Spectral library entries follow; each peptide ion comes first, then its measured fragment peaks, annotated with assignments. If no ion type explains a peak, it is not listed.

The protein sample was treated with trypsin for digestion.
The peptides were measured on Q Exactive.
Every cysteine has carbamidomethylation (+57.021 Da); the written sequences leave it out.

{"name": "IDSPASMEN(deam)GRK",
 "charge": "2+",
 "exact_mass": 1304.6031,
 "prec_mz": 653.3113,
 "peakList": [[129.1026,39.8,"y1-H2O"],[141.1028,45.2,"int. PA-CO"],[147.1134,19.5,"y1"],[157.0970,22.9,"int. SP-CO"],[169.0973,23.1,"int. PA"],[185.0919,36.6,"int. SP"],[201.1231,28.8,"a2"],[229.1185,55.3,"b2"],[238.1190,25.7,"int. SPA-H2O"],[256.1285,43.9,"int. SPA"],[298.1371,6.8,"b3-H2O"],[343.2097,7.8,"y3-NH3"],[360.2367,100.0,"y3"],[411.6900,6.9,"y7++"],[457.2533,8.9,"y4-H2O"],[475.2631,50.1,"y4"],[486.7367,9.9,"y9-H2O++"],[495.7361,31.7,"y9++"],[539.2618,9.4,"y10++"],[604.3070,27.2,"y5"],[735.3456,30.3,"y6"],[822.3788,92.6,"y7"],[893.4109,59.1,"y8"],[990.4711,37.2,"y9"],[1192.5391,9.0,"y11"]]}
Probability correct: 0.99

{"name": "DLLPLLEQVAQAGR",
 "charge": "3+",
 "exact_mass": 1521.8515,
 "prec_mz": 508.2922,
 "peakList": [[101.0714,12.2,"imm Q"],[102.0554,2.6,"imm E"],[129.0656,2.7,"int. AG"],[158.0928,6.2,"y1-NH3"],[175.1189,3.6,"y1"],[183.1495,49.4,"int. LP-CO"],[200.1030,5.1,"int. AQ"],[201.1235,100.0,"a2"],[211.1445,41.8,"int. LP"],[229.1184,40.4,"b2"],[232.1406,7.1,"y2"],[243.1342,2.8,"int. LE"],[258.1102,2.9,"int. EQ"],[286.1503,3.4,"y3-NH3"],[303.1774,12.2,"y3"],[324.2284,15.4,"int. LLP"],[342.2018,3.2,"b3"],[371.1903,2.6,"int. LEQ"],[413.2245,2.2,"y4-H2O"],[414.2095,9.0,"y4-NH3"],[431.2375,18.1,"y4"],[453.2712,8.5,"int. PLLE"],[502.2726,50.7,"y5"],[581.3269,4.9,"int. PLLEQ"],[601.3414,22.4,"y6"],[712.3765,3.4,"y7-NH3"],[729.4023,19.1,"y7"],[858.4453,25.0,"y8"],[971.5256,27.4,"y9"],[1084.6042,13.4,"y10"]]}
Probability correct: 0.99

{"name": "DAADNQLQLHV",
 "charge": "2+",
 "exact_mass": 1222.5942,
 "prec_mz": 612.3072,
 "peakList": [[101.0700,10.7,"imm Q"],[110.0722,39.6,"imm H"],[159.0769,100.0,"a2"],[187.0720,89.4,"b2"],[237.1363,7.2,"y2-H2O"],[242.1506,6.4,"int. QL"],[243.1092,9.0,"int. NQ"],[251.1509,17.2,"int. LH"],[255.1459,70.8,"y2"],[258.1088,8.9,"b3"],[358.1369,8.1,"int. DNQ"],[368.2305,18.0,"y3"],[379.2088,5.6,"int. QLH"],[471.2217,5.8,"int. DNQL"],[478.2769,4.8,"y4-H2O"],[479.2636,10.2,"y4-NH3"],[496.2889,11.1,"y4"],[609.3727,18.7,"y5"],[720.4102,6.9,"y6-NH3"]]}
Probability correct: 0.99